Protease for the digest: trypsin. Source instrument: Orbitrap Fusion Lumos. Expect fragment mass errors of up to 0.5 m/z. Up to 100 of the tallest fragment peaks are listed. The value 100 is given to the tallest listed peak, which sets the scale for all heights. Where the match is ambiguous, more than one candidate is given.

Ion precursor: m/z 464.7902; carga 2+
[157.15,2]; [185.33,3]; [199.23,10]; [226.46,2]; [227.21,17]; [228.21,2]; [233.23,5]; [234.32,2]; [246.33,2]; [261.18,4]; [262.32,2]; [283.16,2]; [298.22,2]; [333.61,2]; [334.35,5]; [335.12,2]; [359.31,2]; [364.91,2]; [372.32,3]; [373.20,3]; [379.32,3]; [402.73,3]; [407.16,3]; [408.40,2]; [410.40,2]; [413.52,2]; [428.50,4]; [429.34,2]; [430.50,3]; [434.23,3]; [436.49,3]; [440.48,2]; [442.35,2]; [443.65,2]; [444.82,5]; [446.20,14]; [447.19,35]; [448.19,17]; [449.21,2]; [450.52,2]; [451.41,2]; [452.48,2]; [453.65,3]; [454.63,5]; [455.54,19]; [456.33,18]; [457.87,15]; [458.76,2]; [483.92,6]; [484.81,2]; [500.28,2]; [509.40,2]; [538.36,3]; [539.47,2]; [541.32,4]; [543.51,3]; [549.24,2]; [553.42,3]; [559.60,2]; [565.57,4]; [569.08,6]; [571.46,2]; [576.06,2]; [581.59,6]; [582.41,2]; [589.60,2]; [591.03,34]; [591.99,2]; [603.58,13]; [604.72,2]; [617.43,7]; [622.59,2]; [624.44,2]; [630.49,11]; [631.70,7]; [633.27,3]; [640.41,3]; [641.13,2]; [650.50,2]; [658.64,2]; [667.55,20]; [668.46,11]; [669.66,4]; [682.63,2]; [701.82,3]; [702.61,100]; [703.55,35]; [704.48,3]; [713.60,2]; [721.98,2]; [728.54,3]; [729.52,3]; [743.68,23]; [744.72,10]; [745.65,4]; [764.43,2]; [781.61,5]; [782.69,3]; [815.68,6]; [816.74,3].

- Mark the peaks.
  246.33	y2 +VK
603.58	y5 +EDI
702.61	y6 +V
815.68	y7 +L
227.21	b2 +IL
455.54	b4 +VE
199.23	a2
604.72	y5 iso1
703.55	y6 iso1
816.74	y7 iso1

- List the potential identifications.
  ILVEDIVK (secure, 98%)

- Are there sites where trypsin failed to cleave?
  The peptide contains none.

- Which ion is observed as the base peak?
  m/z 702.61 is identified as y6, representing the last 6 residues (VEDIVK), charge 1+.

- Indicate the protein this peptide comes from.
  Mitochondrial proton/calcium exchanger protein (SELMODRAFT_451568, D8RVZ0), residues 696 to 703; it is shared, with other genes numbering 1.

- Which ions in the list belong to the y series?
  y2, y5, y6 and y7.